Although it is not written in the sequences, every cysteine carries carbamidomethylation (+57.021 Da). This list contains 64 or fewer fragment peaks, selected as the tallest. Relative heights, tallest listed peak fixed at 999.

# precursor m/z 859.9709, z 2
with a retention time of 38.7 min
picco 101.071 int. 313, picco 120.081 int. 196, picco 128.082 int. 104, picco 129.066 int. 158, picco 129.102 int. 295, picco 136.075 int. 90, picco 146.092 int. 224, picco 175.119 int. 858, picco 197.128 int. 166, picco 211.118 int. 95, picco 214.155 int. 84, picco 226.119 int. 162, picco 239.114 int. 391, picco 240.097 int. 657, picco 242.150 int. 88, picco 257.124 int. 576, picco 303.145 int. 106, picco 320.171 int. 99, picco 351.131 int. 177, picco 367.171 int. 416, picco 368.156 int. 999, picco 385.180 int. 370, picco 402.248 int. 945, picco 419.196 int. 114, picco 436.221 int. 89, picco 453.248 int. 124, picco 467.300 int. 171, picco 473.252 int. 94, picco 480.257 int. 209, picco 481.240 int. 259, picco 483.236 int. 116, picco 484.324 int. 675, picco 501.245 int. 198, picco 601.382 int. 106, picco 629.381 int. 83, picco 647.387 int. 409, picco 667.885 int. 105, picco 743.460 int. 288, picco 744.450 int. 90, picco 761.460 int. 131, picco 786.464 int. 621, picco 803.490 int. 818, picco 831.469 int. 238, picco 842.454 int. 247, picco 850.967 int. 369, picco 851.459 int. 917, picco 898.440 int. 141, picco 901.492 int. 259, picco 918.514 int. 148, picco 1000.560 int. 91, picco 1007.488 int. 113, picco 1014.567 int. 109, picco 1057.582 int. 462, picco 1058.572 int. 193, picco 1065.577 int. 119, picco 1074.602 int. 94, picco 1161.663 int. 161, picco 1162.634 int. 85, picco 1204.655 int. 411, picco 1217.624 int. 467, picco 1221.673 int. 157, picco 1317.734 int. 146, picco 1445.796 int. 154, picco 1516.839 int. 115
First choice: QQQLFGVDYRPVLR
Confidence: secure, 98%
Formula: C78H123N23O21
Calculated mass: 1717.9264 Da
Precursor mass error: +0.5 ppm
Explained intensity: 66%
Bonds covered: 8 of 13
Order not fixed by the main ion series: G6-V7, Y9-R10, P11-L13
Identified fragments: 101.071: a1; 120.081: Imm-F; 136.075: Imm-Y; 175.119: y1; 197.128: internal-PV; 214.155: internal-QL-28; 239.114: b2-18; 240.097: b2-17; 242.150: internal-QL; 257.124: b2; 320.171: internal-YR; 367.171: b3-18; 368.156: b3-17; 385.180: b3; 467.300: y4-17; 480.257: b4-18; 481.240: b4-17; 484.324: y4; 667.885: y11^2+; 786.464: y6-17; 803.490: y6; 850.967: precursor-18^2+; 851.459: precursor-17^2+; 898.440: b8-18; 901.492: y7-17; 918.514: y7; 1000.560: y8-17; 1057.582: y9-17; 1074.602: y9; 1204.655: y10-17; 1221.673: y10; 1317.734: y11-17; 1445.796: y12-17

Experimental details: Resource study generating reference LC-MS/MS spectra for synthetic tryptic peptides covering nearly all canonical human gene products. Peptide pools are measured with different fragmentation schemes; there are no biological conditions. Spectra were acquired by HCD fragmentation. The sample consists of synthetic peptides.